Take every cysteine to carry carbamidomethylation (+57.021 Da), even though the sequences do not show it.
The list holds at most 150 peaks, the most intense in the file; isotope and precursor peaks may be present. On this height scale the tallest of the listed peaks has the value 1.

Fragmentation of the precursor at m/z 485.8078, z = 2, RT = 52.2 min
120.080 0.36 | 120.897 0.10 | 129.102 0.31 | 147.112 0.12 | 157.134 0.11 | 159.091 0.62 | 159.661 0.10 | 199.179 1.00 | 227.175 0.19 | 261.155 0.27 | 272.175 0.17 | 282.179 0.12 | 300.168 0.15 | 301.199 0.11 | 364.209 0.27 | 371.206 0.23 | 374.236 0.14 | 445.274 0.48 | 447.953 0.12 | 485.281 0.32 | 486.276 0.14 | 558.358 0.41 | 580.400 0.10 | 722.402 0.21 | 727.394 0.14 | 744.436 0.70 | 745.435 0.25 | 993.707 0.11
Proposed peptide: LLWIALNK, probability 99%
Mods: none
Formula: C48H79N11O10
Monoisotopic mass: 969.6011 Da
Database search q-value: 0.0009
From protein: CAF1B/HIR1 beta-propeller domain-containing protein (chaf-2, Q95XL8)
Precursor neutral mass: 969.601 Da
Peak annotations:
147.112: y1
261.155: y2
374.236: y3
445.274: y4
558.358: y5
744.436: y6
227.175: b2
129.102: y1-H2O
364.209: y6-NH3++
199.179: a2
272.175: internal LW-CO
300.168: internal LW
371.206: internal WIA
159.091: imm. W
745.435: y6 isotope

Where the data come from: The biological material was derived from Caenorhabditis elegans. Experimental condition: material: embryos; treatment: heat stress (26 °C); extract: GFP-Trap immunoprecipitation. Digest: trypsin. Acquisition: HCD on Orbitrap Exploris 480.